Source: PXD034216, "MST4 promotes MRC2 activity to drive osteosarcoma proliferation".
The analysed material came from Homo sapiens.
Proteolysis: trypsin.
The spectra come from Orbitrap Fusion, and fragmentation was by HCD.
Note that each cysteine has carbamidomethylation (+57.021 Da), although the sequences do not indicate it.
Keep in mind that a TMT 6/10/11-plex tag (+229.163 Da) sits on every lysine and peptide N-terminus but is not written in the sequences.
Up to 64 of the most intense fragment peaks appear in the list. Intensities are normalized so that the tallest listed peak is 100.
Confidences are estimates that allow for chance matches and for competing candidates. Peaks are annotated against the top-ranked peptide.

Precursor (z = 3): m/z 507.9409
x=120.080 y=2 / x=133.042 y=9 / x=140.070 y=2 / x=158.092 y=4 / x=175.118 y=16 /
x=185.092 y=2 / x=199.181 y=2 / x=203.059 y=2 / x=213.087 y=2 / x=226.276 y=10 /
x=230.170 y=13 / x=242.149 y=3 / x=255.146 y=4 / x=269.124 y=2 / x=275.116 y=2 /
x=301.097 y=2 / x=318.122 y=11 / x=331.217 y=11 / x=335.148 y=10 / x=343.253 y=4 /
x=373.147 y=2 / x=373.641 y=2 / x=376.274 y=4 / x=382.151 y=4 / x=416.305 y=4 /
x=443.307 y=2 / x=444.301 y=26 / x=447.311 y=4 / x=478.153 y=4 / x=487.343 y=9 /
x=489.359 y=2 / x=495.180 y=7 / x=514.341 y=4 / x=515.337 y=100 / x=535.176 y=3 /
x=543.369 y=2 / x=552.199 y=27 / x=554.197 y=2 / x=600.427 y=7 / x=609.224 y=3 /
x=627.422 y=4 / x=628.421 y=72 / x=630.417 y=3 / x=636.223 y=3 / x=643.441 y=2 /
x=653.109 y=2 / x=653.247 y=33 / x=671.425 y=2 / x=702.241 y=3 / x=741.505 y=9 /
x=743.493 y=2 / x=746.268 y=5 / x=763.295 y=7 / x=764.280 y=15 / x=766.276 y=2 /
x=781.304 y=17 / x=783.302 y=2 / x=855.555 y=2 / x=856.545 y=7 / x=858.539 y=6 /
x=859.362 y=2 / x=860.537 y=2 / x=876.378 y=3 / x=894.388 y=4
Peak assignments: 175.118: y_1 +R | 335.148: y_2 +C | 495.180: y_3 +C | 552.199: y_4 +G | 653.247: y_5 +T | 781.304: y_6 +Q | 894.388: y_7 +L | 331.217: b_1 +T | 444.301: b_2 +L | 515.337: b_3 +A | 628.421: b_4 +L | 741.505: b_5 +L | 158.092: y_1-NH3 | 318.122: y_2-NH3 | 478.153: y_3-NH3 | 535.176: y_4-NH3 | 636.223: y_5-NH3 | 763.295: y_6-H2O | 764.280: y_6-NH3 | 382.151: y_6-H2O^2+ | 876.378: y_7-H2O | 416.305: a_2 | 487.343: a_3 | 600.427: a_4 | 242.149: internal LQ | 133.042: imm(C(cam)) | 230.170: tag ion
Best match: TLALLQTGCCR
ID confidence: almost certain, 99%
PTMs: only the fixed ones | Chemical formula: C60[13C]4H113N18[15N]O19S2 | Calculated monoisotopic mass: 1520.8006 Da | Error: +0.2 ppm | Share of listed intensity explained: 80% | Bond coverage: 10 of 10 | Residues the ladder does not order: none